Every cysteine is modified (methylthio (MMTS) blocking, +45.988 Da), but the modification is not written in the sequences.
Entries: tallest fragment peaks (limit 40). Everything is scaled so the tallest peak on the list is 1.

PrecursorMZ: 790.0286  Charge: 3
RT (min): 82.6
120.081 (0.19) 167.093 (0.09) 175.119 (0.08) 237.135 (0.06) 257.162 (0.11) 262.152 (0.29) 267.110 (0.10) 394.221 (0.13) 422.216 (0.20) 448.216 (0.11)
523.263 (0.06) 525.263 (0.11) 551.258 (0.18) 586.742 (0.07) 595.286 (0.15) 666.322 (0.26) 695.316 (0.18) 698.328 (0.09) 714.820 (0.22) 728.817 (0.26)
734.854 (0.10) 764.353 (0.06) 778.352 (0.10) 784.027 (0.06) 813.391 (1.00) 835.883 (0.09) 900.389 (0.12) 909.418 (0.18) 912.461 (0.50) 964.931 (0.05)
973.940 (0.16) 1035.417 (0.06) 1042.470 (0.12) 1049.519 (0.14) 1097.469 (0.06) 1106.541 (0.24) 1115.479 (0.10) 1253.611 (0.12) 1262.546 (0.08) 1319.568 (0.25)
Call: GGGIHEFSDSQFGHVFAFGESR
Assignment confidence: 0.99
Modified residues: none
Theoretical neutral mass: 2367.0669 Da
Precursor error: -1.2 ppm
Backbone bonds with an ion: 15 of 21
Peptide ends: one end was not made by the enzyme
Peak annotations: 175.119 = y1 | 262.152 = y2 | 448.216 = y4 | 595.286 = y5 | 666.322 = y6 | 813.391 = y7 | 912.461 = y8 | 1049.519 = y9 | 525.263 = y9++ | 1106.541 = y10 | 1253.611 = y11 | 734.854 = y13++ | 835.883 = y15++ | 909.418 = y16++ | 973.940 = y17++ | 1042.470 = y18++ | 422.216 = b5 | 551.258 = b6 | 698.328 = b7 | 900.389 = b9 | 1115.479 = b11 | 1262.546 = b12 | 1319.568 = b13 | 728.817 = b14++ | 778.352 = b15++ | 964.931 = y17-H2O++ | 394.221 = a5 | 523.263 = a6 | 784.027 = parent-H2O+++ | 237.135 = int. HV | 267.110 = int. HE | 120.081 = immonium F

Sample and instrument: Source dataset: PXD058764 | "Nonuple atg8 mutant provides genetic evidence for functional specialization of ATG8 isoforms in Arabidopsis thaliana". The sample was sourced from Arabidopsis thaliana. Conditions of this sample: strain: Col-0; material: seedlings, 7-day-old; extract: streptavidin pull-down of biotinylated proteins, on-bead trypsin digest. Digested with trypsin. Setup: Orbitrap Exploris 480, HCD.